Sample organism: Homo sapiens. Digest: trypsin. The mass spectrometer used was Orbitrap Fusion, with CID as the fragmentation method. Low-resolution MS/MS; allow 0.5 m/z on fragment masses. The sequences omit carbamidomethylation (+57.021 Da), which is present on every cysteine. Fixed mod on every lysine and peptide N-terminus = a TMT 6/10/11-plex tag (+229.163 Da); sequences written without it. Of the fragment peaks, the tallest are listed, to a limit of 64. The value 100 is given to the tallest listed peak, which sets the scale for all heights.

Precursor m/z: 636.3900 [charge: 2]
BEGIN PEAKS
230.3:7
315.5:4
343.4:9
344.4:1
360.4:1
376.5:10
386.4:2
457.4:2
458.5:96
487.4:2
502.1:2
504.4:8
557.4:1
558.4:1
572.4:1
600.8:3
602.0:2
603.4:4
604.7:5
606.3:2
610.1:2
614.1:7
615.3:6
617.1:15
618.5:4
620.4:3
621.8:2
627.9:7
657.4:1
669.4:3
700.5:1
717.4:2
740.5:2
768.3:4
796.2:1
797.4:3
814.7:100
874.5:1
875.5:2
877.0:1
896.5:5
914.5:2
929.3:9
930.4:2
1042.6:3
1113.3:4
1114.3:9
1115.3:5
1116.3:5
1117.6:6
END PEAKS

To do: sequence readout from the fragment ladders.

Given a precursor m/z of 636.3900 and a charge of 2+, the neutral mass equals 1270.765 Da.

y ladder, starting at 19.018 for water plus a proton, read from the C-terminus:
y1 376.5: +357.5 = K(+229.16)
y2 504.4: +127.9 = Q
y3 603.4: +99.0 = V
y5 814.7: +211.3 = a gap (could be N + P, in either order)
y6 929.3: +114.6 = D
The last y ion falls 342.5 short of MH+, which corresponds to L/I with the terminal +229.16

b series, N-terminal end first, starting from the mass of a proton (1.007):
b1 343.4: +342.4 = L/I with the terminal +229.16
b2 458.5: +115.1 = D
b4 669.4: +210.9 = a gap (could be N + P, in either order)
b5 768.3: +98.9 = V
b6 896.5: +128.2 = Q
Gap from the last b ion to MH+ - H2O: 357.3 = K(+229.16)

So far the sequence reads LD[210.9]VQK, with masses in place of the unread parts. I and L are not distinguished.

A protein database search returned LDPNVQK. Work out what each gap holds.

Gap 210.9 -> PN (211.096)
Total: 1270.765 Da calculated, 1270.765 Da from the precursor.

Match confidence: confident
Marked peaks: y1 = 376.5, y2 = 504.4, y3 = 603.4, y5 = 814.7, y6 = 929.3, b1 = 343.4, b2 = 458.5, b4 = 669.4, b5 = 768.3, b6 = 896.5, y5-17 = 797.4, a1 = 315.5, a5 = 740.5, y6 13C = 930.4